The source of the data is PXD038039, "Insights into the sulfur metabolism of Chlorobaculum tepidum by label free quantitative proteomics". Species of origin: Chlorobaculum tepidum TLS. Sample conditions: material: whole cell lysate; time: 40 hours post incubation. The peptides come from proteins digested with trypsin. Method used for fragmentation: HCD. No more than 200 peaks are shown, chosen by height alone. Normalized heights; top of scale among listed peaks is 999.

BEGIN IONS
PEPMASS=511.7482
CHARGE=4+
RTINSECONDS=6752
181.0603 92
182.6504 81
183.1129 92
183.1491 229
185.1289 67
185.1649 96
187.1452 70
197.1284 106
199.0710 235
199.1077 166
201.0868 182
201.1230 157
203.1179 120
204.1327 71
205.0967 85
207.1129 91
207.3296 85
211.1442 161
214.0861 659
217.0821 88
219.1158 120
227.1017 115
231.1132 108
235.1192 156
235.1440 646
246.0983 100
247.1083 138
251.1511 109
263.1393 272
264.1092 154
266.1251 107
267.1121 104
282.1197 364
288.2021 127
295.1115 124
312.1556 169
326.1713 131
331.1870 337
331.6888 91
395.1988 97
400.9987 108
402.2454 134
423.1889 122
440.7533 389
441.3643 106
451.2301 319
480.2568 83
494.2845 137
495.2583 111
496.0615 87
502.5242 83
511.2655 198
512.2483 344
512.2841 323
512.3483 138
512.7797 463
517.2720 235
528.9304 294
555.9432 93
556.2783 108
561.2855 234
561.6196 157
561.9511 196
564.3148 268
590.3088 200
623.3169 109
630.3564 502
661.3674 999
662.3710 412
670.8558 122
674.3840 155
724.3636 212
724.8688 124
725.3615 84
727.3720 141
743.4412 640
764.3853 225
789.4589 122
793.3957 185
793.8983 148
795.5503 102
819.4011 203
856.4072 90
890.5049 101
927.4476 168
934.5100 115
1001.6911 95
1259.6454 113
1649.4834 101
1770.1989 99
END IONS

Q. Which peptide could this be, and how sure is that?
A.
1) FM[+15.9949]VYM[+15.9949]HDTPTKPLFER 99%

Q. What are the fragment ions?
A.
m/z 451.2301: y3
m/z 564.3148: y4
m/z 661.3674: y5
m/z 331.1870: y5²⁺
m/z 789.4589: y6
m/z 890.5049: y7
m/z 494.2845: y8²⁺
m/z 670.8558: y11²⁺
m/z 295.1115: b2
m/z 231.1132: b2-CH4SO
m/z 331.6888: y5²⁺ iso1
m/z 662.3710: y5 iso1

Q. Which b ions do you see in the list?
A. b2.

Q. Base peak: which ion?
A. The m/z 661.3674 peak is y5, meaning the last 5 residues (PLFER), charge 1+.

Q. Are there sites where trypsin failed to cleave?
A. No missed cleavages.